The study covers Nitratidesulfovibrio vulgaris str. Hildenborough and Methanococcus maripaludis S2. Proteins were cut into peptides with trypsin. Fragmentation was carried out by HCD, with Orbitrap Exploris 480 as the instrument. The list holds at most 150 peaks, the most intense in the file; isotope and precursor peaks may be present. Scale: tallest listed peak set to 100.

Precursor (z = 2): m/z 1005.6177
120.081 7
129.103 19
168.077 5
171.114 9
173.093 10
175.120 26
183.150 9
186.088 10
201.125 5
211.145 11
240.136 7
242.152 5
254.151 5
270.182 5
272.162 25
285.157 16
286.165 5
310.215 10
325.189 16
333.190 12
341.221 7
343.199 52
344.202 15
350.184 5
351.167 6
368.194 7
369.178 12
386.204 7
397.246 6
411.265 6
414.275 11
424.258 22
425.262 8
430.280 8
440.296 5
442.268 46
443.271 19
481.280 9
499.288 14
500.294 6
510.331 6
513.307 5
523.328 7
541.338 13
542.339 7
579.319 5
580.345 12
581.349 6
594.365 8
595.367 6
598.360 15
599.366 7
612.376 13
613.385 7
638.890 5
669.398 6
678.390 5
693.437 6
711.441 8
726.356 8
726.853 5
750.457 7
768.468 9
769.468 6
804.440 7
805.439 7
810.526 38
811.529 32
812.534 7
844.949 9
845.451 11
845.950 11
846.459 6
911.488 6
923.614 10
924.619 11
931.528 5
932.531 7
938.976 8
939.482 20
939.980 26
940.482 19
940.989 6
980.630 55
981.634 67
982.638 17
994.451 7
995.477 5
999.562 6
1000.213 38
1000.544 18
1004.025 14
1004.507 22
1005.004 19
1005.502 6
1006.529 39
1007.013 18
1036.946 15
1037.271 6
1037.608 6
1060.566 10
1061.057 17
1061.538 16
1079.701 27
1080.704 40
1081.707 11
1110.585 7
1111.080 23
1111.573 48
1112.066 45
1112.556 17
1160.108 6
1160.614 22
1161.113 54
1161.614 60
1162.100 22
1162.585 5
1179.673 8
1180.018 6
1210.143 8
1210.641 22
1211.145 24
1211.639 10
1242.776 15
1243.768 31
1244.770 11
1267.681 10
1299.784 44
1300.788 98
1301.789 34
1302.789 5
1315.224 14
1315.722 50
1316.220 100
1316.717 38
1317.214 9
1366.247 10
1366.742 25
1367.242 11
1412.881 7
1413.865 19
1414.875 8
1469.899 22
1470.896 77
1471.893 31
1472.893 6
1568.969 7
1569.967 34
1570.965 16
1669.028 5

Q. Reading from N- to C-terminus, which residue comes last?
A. Arginine, written R.

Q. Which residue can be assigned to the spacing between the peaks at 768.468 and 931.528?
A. The spacing of 163.060 matches tyrosine (Y), whose residue mass is 163.063.

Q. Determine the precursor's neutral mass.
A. 2009.221 Da; that is (m/z − 1.00728) times 2.

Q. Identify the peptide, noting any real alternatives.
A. TAVAVVGLGYVGLPLAVALAR (99%)

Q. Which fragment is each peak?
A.
  173.093 b2
  175.120 y1
  242.152 internal-AVA
  254.151 b3-18
  270.182 internal-VAV
  272.162 b3
  325.189 b4-18
  341.221 internal-AVAV
  343.199 b4
  344.202 b4 13C
  414.275 a5
  424.258 b5-18
  425.262 b5-18 13C
  430.280 y4
  442.268 b5
  443.271 b5 13C
  523.328 b6-18
  541.338 b6
  542.339 b6 13C
  580.345 b7-18
  581.349 b7-18 13C
  598.360 b7
  599.366 b7 13C
  693.437 b8-18
  711.441 b8
  750.457 b9-18
  768.468 b9
  769.468 b9 13C
  810.526 y8
  811.529 y8 13C
  812.534 y8 13C2
  923.614 y9
  924.619 y9 13C
  931.528 b10
  980.630 y10
  981.634 y10 13C
  982.638 y10 13C2
  1079.701 y11
  1242.776 y12
  1299.784 y13
  1412.881 y14
  1469.899 y15
  1568.969 y16
Probable co-eluting peptide: QGVTPLVVTLEGMPMGVLAVTDTVRDSAR (3+), giving b2 186.088, b3 285.157, y3 333.190, b4 386.204, y7 804.440